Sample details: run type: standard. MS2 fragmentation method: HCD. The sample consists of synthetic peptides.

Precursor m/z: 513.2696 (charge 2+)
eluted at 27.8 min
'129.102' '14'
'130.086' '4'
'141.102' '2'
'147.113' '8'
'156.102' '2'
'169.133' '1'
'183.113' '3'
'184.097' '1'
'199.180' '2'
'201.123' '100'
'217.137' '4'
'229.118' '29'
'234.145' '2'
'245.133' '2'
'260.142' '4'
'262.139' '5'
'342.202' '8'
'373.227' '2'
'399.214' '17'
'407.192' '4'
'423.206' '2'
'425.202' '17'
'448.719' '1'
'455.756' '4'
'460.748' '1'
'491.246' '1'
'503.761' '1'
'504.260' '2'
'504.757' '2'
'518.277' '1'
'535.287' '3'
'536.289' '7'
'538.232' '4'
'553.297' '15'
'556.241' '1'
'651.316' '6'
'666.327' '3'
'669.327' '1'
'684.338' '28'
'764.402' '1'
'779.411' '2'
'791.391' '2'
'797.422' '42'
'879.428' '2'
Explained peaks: 147.113 -> y1; 262.139 -> y2; 425.202 -> y3; 553.297 -> y4; 684.338 -> y5; 797.422 -> y6; 399.214 -> y6++; 455.756 -> y7++; 229.118 -> b2; 342.202 -> b3; 764.402 -> b6; 879.428 -> b7; 129.102 -> y1-H2O; 130.086 -> y1-NH3; 407.192 -> y3-H2O; 535.287 -> y4-H2O; 666.327 -> y5-H2O; 779.411 -> y6-H2O; 201.123 -> a2; 504.260 -> prec-H2O++; 504.757 -> prec-NH3++; 217.137 -> internal-LM-CO; 245.133 -> internal-LM; 260.142 -> internal-MK; 373.227 -> internal-LMK; 423.206 -> internal-MKY; 536.289 -> internal-LMKY; 538.232 -> internal-MKYD
Potential peptides:
1. DILMKYDK, 99%
Error: -1.6 ppm
Backbone bonds with an ion: 7 of 7
Observed mass: 1024.525 Da